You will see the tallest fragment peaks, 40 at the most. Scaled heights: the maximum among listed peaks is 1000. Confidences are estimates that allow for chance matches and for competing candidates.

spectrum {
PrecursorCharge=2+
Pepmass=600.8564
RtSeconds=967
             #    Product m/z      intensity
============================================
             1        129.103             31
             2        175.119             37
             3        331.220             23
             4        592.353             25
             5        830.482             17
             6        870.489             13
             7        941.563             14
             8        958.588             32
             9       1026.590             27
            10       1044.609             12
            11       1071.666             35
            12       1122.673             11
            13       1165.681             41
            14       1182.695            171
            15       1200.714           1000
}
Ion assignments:
* 175.119 = y1
* 331.220 = y2
* 830.482 = y6
* 958.588 = y7
* 1071.666 = y8
* 870.489 = b7
* 1026.590 = b8
* 941.563 = y7-NH3
* 592.353 = p-NH3 2+
* 1200.714 = p
Putative peptide: EIKKEIERR
P(correct): 0.90
Mods: none
Calculated monoisotopic mass: 1199.6986 Da
Bond coverage: 5 of 8
Protein: UBX domain-containing protein 4 (UBXN4, Q92575)
Organism: Homo sapiens
Order taken from the database: K4-E7

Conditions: Sampled organism(s): Homo sapiens. Conditions of this sample: extract: MHC class I immunoprecipitated peptides. Note that the peptides were measured with no protease digestion. Note that the instrument was orbitrap.